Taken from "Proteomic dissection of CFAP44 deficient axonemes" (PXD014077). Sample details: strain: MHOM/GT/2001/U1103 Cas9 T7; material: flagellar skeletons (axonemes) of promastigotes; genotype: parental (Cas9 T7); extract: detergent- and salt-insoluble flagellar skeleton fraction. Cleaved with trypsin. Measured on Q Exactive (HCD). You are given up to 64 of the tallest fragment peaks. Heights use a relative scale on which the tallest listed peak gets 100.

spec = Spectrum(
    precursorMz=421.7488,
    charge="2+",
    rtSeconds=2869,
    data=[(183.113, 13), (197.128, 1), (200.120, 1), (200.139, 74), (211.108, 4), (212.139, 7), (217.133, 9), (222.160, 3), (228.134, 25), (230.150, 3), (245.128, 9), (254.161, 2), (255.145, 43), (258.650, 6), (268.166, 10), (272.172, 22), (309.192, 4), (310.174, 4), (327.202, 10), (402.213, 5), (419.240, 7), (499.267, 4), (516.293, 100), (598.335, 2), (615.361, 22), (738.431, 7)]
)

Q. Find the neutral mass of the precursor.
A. 841.483 Da, from (m/z − 1.00728) × 2.

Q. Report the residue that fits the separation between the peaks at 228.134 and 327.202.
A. It works out to 99.068, which fits valine (V) (residue mass 99.068).

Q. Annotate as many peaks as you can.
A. y4 (516.293), a2 (200.139), y2-NH3 (255.145), b2 (228.134), y2 (272.172), y5 (615.361), b3 (327.202), internal PF (245.128), internal PF-CO (217.133), y3 (419.240), y4++ (258.650), y3-NH3 (402.213), b3-NH3 (310.174), y4-NH3 (499.267), b2-NH3 (211.108), b3-H2O (309.192), y5-NH3 (598.335), y2-H2O (254.161), internal VP (197.128)

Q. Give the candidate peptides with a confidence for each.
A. NLVPFPR
Assignment confidence: confident

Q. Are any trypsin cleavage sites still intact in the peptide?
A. Zero.

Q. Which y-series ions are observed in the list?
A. y2, y3, y4 and y5.